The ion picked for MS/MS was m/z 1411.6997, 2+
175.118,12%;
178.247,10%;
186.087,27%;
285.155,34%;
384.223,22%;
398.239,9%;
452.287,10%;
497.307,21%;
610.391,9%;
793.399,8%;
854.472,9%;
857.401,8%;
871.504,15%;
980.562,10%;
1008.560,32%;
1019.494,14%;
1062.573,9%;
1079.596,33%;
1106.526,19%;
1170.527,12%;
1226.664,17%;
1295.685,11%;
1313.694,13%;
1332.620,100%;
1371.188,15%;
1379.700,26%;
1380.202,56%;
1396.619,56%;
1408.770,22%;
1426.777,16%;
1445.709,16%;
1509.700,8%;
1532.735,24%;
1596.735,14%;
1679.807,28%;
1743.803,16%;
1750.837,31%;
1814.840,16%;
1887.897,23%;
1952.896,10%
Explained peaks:
175.118 y1 +R
857.401 y6
1170.527 y9 +SPE
1396.619 y11 +PE
1509.700 y12 +L
1596.735 y13 +S
1743.803 y14 +F
1814.840 y15 +A
186.087 b2 +GQ
285.155 b3 +V
384.223 b4 +V
497.307 b5 +L
610.391 b6 +L
871.504 b8 +NF
1008.560 b9 +H
1079.596 b10 +A
1226.664 b11 +F
1313.694 b12 +S
1426.777 b13 +L
793.399 y6-CH4SO
1019.494 y8-CH4SO
1106.526 y9-CH4SO
1332.620 y11-CH4SO
1445.709 y12-CH4SO
1532.735 y13-CH4SO
1679.807 y14-CH4SO
1750.837 y15-CH4SO
1887.897 y16-CH4SO
854.472 b8-NH3
1062.573 b10-NH3
1295.685 b12-H2O
1408.770 b13-H2O
980.562 a9
1379.700 parent-CH4SO++
1380.202 parent-CH4SO++ isotope
Candidate: GQVVLLNFHAFSLPESPEYIM[+15.9949]QMR (prob. 65%); else GQVVLLNFHAFSLPESPEYIMQM[+15.9949]R (prob. 35%)

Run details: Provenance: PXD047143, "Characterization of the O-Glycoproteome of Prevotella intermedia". The sample is from Prevotella intermedia ATCC 25611 = DSM 20706. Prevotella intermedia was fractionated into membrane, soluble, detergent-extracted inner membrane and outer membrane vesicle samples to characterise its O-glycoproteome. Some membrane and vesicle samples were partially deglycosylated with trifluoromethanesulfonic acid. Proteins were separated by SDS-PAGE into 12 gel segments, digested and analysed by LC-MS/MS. Sample details: strain: ATCC 25611. The digesting enzyme was trypsin. Tandem mass spectra were obtained on Orbitrap Fusion Lumos.